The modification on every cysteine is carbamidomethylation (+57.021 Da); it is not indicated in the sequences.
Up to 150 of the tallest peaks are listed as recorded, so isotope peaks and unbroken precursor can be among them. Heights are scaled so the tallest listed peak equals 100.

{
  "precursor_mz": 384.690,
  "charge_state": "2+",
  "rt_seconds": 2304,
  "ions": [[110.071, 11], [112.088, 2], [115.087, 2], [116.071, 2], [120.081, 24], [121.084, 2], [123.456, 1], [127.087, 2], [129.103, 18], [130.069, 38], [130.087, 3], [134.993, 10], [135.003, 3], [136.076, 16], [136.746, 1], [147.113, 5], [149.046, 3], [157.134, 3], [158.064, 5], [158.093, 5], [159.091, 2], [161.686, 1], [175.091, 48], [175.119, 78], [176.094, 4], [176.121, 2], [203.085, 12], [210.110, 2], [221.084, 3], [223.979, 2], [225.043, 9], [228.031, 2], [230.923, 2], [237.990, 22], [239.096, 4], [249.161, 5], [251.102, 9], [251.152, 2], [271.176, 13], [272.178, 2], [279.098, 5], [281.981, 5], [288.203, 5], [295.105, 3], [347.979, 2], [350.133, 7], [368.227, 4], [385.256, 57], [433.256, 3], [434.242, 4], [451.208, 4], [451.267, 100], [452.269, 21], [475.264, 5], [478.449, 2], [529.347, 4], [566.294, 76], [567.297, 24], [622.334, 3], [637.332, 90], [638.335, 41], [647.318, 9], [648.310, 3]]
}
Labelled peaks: 451.267 [y3], 637.332 [y5], 175.119 [y1], 566.294 [y4], 175.091 [a2], 638.335 [y5 isotope], 567.297 [y4 isotope], 452.269 [y3 isotope], 136.076 [imm Y], 271.176 [y2-NH3], 203.085 [b2], 251.102 [DY-CO internal], 350.133 [ADY internal], 288.203 [y2], 279.098 [DY internal], 158.093 [y1-NH3], 434.242 [y3-NH3], 176.094 [a2 isotope], 433.256 [y3-H2O], 176.121 [y1 isotope], 272.178 [y2-NH3 isotope], 112.088 [imm R-NH3]
Leading candidate: MADYLR (99%)
Modifications: none
Molecular formula: C33H53N9O10S
Theoretical neutral mass: 767.3636 Da
Explained intensity: 66%
Cleavages seen: 5 of 5
Neutral mass: 767.365 Da
Stretches of unproven order: none

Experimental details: The sample was sourced from Homo sapiens. Protease used: trypsin. Fragmentation: HCD.